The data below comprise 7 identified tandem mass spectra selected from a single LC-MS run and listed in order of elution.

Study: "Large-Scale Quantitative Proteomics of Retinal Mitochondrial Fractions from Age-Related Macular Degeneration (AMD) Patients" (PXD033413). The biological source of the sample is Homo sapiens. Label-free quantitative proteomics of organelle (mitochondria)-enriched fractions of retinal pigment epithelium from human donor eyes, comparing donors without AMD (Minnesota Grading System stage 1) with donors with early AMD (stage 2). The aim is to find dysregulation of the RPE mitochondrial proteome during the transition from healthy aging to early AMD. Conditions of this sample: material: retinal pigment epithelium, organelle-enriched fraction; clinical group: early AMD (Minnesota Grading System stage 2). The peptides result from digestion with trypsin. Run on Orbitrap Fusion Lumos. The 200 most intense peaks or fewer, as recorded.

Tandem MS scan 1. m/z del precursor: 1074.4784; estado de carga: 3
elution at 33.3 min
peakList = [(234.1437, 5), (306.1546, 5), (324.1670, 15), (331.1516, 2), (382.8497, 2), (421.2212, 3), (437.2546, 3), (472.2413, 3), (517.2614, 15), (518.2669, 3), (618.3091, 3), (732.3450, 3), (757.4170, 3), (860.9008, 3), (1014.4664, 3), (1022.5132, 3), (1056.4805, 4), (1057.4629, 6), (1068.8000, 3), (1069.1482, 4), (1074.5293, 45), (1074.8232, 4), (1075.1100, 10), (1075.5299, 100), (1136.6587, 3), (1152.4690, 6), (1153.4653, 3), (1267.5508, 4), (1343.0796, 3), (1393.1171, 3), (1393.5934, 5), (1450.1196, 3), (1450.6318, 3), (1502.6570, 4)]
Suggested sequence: VSHITFAHEVGHNFGSPHDSGTEC[Carbamidomethyl]TPGESK (90%)
From protein: Disintegrin and metalloproteinase domain-containing protein 10 (ADAM10, O14672)
Ion assignments: 234.14: y2, 306.15: b3-18, 324.17: b3, 437.25: b4, 517.26: y5, 518.27: y5 isotope, 618.31: y6, 860.90: b16^2+, 1022.51: b9, 1068.80: precursor-17^3+, 1152.47: y11, 1153.47: y11 isotope, 1393.12: y26^2+

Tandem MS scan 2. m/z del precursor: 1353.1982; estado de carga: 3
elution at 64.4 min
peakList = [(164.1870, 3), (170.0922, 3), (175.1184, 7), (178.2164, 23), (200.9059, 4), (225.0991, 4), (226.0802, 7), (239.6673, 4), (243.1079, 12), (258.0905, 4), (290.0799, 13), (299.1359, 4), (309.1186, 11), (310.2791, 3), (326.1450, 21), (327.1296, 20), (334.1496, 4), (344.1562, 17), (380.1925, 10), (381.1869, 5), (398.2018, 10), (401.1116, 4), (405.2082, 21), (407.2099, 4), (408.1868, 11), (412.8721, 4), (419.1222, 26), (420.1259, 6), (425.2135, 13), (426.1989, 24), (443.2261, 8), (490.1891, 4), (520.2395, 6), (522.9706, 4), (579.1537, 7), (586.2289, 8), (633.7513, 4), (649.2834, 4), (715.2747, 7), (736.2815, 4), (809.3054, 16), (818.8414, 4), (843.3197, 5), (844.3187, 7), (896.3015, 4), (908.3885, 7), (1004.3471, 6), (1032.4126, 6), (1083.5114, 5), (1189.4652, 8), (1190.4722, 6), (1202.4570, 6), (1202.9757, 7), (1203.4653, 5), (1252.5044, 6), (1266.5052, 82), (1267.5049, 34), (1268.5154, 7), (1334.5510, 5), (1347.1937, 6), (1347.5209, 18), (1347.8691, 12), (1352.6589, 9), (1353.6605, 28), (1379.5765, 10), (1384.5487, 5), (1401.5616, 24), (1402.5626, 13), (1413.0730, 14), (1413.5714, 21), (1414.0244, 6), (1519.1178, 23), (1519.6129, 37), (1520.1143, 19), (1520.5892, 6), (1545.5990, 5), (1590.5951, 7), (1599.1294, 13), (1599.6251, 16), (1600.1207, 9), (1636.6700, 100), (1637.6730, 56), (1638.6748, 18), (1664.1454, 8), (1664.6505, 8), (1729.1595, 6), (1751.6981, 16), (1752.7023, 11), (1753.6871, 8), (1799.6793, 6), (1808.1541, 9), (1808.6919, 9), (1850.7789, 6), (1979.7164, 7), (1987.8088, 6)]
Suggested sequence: QNTVC[Carbamidomethyl]EEC[Carbamidomethyl]PDGTYSDEANHVDPC[Carbamidomethyl]LPC[Carbamidomethyl]TVC[Carbamidomethyl]EDTER (99%)
From protein: Tumor necrosis factor receptor superfamily member 16 (NGFR, P08138)
Ion assignments: 175.12: y1, 225.10: b2-18, 226.08: b2-17, 243.11: b2, 258.09: int(C[Carbamidomethyl]P), 290.08: int(C[Carbamidomethyl]E), 326.15: b3-18, 327.13: b3-17, 344.16: b3, 401.11: int(C[Carbamidomethyl]EE-18), 405.21: y3, 419.12: int(C[Carbamidomethyl]EE), 420.13: int(C[Carbamidomethyl]EE) isotope, 425.21: b4-18, 426.20: b4-17, 443.23: b4, 520.24: y4, 579.15: int(C[Carbamidomethyl]EEC[Carbamidomethyl]), 586.23: b5-17, 633.75: y10^2+, 649.28: y5, 715.27: b6-17, 809.31: y6, 818.84: y13^2+, 843.32: b7-18, 844.32: b7-17, 908.39: y7, 1004.35: b8-17, 1202.46: b21-18^2+, 1252.50: y21^2+, 1266.51: y10, 1267.50: y10 isotope, 1268.52: y10 2nd isotope, 1347.19: precursor-18^3+, 1347.52: precursor-17^3+, 1379.58: y11, 1384.55: y23^2+, 1413.07: y24^2+, 1413.57: y24^2+ isotope, 1519.12: y26^2+, 1519.61: y26^2+ isotope, 1520.11: y26^2+ 2nd isotope, 1590.60: y27-17^2+, 1599.13: y27^2+, 1599.63: y27^2+ isotope, 1600.12: y27^2+ 2nd isotope, 1636.67: y13, 1637.67: y13 isotope, 1638.67: y13 2nd isotope, 1751.70: y14, 1752.70: y14 isotope, 1799.68: y30-17^2+, 1850.78: y15, 1987.81: y16

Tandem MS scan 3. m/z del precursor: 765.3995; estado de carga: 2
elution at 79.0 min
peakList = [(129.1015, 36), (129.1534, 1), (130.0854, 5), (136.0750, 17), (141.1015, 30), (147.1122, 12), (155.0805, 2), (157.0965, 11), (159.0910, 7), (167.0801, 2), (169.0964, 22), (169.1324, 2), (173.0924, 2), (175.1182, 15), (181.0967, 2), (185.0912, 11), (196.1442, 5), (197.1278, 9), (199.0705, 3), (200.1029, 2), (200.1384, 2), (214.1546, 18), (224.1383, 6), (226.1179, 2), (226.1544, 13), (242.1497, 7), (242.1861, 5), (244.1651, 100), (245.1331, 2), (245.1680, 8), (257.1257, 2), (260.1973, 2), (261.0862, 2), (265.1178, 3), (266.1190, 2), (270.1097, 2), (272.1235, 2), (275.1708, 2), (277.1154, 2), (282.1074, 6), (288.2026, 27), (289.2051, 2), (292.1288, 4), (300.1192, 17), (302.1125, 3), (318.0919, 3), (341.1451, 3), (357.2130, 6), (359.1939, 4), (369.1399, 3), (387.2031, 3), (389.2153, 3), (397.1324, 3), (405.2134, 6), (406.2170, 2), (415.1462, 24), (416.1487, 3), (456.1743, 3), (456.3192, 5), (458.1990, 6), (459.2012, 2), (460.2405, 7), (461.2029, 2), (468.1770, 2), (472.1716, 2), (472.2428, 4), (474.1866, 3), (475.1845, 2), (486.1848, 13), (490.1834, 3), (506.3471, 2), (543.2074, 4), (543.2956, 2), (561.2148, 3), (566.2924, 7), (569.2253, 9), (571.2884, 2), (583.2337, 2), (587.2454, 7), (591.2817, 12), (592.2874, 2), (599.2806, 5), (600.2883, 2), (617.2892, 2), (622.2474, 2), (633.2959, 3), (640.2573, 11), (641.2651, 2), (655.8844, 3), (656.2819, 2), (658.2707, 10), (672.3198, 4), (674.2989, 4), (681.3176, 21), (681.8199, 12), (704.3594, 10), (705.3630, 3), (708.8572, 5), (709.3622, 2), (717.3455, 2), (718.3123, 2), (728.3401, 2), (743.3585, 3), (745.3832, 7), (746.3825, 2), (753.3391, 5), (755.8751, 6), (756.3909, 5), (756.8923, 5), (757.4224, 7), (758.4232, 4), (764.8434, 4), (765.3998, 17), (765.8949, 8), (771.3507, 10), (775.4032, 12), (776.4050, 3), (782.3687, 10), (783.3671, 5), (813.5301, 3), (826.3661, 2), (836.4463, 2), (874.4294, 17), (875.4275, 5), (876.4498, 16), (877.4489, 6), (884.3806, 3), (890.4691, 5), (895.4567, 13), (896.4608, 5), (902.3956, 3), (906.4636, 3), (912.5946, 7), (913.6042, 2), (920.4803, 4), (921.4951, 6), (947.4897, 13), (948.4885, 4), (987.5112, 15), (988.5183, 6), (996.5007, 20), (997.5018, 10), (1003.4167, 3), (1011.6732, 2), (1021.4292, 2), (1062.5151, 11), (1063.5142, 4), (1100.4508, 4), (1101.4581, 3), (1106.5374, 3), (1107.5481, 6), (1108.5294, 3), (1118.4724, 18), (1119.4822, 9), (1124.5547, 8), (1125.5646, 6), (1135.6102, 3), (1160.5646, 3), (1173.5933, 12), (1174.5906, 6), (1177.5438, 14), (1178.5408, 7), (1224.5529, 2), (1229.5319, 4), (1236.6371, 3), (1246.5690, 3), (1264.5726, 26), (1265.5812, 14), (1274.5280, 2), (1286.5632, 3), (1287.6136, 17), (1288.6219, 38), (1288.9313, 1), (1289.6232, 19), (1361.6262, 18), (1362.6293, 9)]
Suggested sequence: LKDWIENLEVDR (90%)
From protein: Cholesterol transporter ABCA5 (ABCA5, Q8WWZ7)
Ion assignments: 159.09: immonium W, 175.12: y1, 242.19: b2, 357.21: b3, 389.22: y3, 543.30: b4, 571.29: b9^2+, 708.86: y11^2+, 709.36: y11^2+ isotope, 745.38: y6, 746.38: y6 isotope, 756.39: precursor-18^2+, 756.89: precursor-18^2+ isotope, 765.40: precursor^2+, 765.89: precursor^2+ isotope, 874.43: y7, 875.43: y7 isotope, 987.51: y8, 988.52: y8 isotope, 1124.55: b9-17, 1125.56: b9-17 isotope, 1173.59: y9, 1174.59: y9 isotope, 1288.62: y10, 1289.62: y10 isotope

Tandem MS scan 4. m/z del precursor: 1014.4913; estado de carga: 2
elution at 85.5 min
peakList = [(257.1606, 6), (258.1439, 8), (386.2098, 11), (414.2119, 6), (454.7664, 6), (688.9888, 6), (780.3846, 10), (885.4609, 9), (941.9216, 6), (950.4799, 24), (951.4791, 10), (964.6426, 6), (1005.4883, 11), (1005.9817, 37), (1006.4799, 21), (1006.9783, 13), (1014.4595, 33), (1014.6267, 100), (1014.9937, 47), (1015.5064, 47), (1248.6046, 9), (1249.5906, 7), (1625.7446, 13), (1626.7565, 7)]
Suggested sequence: QREPGLGFSFEFTEQQK (90%)
From protein: Medium-chain specific acyl-CoA dehydrogenase, mitochondrial (ACADM, P11310)
Ion assignments: 257.16: y2-18, 258.14: y2-17, 386.21: a3, 414.21: b3, 780.38: y6, 885.46: b8, 950.48: y16^2+, 1005.49: precursor-18^2+, 1005.98: precursor-17^2+, 1006.48: precursor-17^2+ isotope, 1006.98: precursor-17^2+ 2nd isotope, 1248.60: b11, 1625.74: b14, 1626.76: b14 isotope

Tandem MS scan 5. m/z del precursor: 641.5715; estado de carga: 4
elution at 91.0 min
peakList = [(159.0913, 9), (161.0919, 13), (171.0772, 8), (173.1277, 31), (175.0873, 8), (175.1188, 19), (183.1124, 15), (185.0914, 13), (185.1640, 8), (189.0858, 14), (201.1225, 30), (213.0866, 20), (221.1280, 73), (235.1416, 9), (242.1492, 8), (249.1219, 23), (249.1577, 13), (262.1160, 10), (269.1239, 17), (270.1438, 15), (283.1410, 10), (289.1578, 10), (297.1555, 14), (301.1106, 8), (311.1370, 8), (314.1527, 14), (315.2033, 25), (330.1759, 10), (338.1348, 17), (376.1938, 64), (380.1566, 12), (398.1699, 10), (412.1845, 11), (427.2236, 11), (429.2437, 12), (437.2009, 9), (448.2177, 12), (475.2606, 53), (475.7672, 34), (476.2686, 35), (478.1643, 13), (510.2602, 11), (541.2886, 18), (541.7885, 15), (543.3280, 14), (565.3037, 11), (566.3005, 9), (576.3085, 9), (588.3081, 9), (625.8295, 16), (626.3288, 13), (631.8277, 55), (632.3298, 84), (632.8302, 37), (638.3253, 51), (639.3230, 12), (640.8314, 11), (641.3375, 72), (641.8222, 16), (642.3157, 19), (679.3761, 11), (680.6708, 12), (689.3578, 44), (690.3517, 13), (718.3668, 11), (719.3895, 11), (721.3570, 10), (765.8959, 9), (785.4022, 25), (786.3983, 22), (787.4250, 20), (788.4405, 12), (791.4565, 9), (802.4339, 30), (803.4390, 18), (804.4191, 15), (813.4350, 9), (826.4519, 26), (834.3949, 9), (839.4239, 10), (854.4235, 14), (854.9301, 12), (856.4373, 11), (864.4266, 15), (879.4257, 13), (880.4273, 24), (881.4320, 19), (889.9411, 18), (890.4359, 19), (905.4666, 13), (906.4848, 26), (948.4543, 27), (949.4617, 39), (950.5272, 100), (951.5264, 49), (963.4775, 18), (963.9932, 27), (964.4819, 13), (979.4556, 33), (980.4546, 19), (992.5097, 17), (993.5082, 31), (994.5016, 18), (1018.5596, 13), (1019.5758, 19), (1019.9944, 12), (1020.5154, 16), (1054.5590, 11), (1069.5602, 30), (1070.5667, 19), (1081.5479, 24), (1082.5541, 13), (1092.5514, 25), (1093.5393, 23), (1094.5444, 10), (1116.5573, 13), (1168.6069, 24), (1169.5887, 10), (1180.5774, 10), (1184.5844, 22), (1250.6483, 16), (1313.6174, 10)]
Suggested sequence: TFYIAEQVSHHPPISAFYVSNR (99%)
From protein: Oxysterol-binding protein-related protein 8 (OSBPL8, Q9BZF1)
Ion assignments: 175.12: y1, 221.13: a2, 249.12: b2, 289.16: y2, 376.19: y3, 412.18: b3, 475.26: y4, 476.27: y4 isotope, 625.83: y11^2+, 626.33: y11^2+ isotope, 638.33: y5, 639.32: y5 isotope, 785.40: y6, 786.40: y6 isotope, 854.42: b15^2+, 854.93: b15^2+ isotope, 856.44: y7, 889.94: b16^2+, 890.44: b16^2+ isotope, 963.48: b17^2+, 1019.99: y18^2+, 1250.65: y11, 1313.62: b11

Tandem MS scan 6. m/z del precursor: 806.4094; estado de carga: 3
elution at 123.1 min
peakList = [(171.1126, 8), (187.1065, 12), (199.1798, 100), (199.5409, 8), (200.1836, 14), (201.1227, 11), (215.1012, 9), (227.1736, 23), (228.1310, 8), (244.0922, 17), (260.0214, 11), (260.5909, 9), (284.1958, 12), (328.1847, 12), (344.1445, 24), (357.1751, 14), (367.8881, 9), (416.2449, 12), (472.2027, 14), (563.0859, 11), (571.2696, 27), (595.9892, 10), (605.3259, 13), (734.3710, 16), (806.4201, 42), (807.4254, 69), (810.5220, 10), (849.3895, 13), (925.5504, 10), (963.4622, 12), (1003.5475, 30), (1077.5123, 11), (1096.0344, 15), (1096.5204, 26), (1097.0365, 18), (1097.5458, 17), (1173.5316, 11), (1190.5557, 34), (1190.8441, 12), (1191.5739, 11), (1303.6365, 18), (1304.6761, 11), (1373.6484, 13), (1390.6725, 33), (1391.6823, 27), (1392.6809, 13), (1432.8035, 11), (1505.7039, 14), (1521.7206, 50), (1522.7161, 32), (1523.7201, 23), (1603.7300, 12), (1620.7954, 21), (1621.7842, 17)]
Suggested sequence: ILGADLDVVMSLNNLDEESNKK (90%)
From protein: NADPH--cytochrome P450 reductase (POR, P16435)
Ion assignments: 171.11: int(LG), 187.11: int(DV-28), 199.18: a2, 200.18: a2 isotope, 201.12: int(SL), 215.10: int(DV), 227.17: b2, 244.09: int(GAD), 284.20: b3, 328.18: int(LDV), 344.14: int(DLD), 357.18: int(LGAD), 472.20: int(NLDE), 605.33: y5, 734.37: y6, 849.39: y7, 1096.03: y20^2+, 1173.53: y10-17, 1190.56: y10, 1303.64: y11, 1373.65: y12-17, 1390.67: y12, 1391.68: y12 isotope, 1392.68: y12 2nd isotope, 1521.72: y13, 1522.72: y13 isotope, 1523.72: y13 2nd isotope, 1603.73: y14-17, 1620.80: y14

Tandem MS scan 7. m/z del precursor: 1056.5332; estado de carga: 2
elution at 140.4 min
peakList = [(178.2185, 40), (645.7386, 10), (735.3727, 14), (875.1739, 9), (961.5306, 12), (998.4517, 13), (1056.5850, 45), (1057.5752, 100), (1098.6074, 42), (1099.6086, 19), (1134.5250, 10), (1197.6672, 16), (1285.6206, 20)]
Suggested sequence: QWADDWLVHLISPNVYR (90%)
From protein: Prostaglandin E synthase 2 (PTGES2, Q9H7Z7)
Ion assignments: 735.37: y6, 961.53: y8, 1098.61: y9, 1099.61: y9 isotope, 1197.67: y10